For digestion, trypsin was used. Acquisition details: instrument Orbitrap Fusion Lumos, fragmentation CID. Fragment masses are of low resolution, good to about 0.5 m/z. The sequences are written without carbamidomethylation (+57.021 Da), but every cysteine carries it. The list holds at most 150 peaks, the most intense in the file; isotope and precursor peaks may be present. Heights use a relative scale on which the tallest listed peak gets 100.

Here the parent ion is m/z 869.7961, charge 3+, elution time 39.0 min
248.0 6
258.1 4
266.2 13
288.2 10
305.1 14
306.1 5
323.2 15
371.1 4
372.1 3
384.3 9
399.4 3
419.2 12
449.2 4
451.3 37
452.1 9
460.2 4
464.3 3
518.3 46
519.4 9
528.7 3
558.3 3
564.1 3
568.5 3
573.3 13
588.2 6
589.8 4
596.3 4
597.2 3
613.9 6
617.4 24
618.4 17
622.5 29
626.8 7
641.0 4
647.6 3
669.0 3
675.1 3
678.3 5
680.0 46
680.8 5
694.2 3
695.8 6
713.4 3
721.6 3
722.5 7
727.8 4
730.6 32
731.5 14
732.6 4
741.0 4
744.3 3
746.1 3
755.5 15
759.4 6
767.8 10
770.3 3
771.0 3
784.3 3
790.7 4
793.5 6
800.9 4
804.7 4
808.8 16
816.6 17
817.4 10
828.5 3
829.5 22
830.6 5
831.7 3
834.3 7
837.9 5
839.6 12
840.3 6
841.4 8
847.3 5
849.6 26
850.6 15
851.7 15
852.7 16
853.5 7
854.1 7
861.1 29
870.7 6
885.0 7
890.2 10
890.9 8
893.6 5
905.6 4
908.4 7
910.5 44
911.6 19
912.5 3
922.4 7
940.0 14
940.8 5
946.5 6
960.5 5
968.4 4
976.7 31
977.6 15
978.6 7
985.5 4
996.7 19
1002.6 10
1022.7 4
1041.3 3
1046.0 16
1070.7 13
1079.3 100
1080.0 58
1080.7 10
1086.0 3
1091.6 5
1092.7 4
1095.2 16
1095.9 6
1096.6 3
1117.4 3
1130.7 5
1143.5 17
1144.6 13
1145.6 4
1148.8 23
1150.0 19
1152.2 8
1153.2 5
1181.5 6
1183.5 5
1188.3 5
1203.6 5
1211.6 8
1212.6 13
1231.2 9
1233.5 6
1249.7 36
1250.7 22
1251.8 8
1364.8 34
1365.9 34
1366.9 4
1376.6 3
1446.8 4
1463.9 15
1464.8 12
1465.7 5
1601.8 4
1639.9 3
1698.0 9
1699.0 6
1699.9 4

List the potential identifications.
GKHKPQYAPHVDTGDFVIVVNASK, probability 99%

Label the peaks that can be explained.
y20++ at 1079.3, y5+ at 518.3, b12++ at 680.0, b8+ at 910.5, b4+ at 451.3, y12+ at 1249.7, y13+ at 1364.8, y13+ 13C at 1365.9, y7+ or b13++ at 730.6, y9+ at 976.7, b11++ at 622.5, y16++ at 849.6, y6+ at 617.4, y11+ at 1148.8, y8+ at 829.5, y12+ 13C at 1250.7, b8+ 13C at 911.6, b15++ at 816.6, b20++ at 1095.2, b19++ at 1046.0, y9+ 13C at 977.6, y14+ at 1463.9, b3+ at 323.2, b17++ at 940.0, y3+ or b3-H2O+ at 305.1, y14+ 13C at 1464.8, y4+ at 419.2, b7+ at 839.6, y3-NH3+ at 288.2, b16++ at 890.2, b4+ 13C at 452.1, y5+ 13C at 519.4, y16+ at 1698.0, b23++ at 1231.2, b21++ at 1152.2, y17++ at 885.0, y16+ 13C at 1699.0, y10+ at 1091.6, y8+ 13C at 830.6, y10+ 13C at 1092.7

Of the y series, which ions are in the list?
y4, y5, y6, y8, y9, y10, y11, y12, y13, y14, y16, y17 and y20.

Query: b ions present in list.
b3, b4, b7, b8, b11, b12, b15, b16, b17, b19, b20, b21 and b23.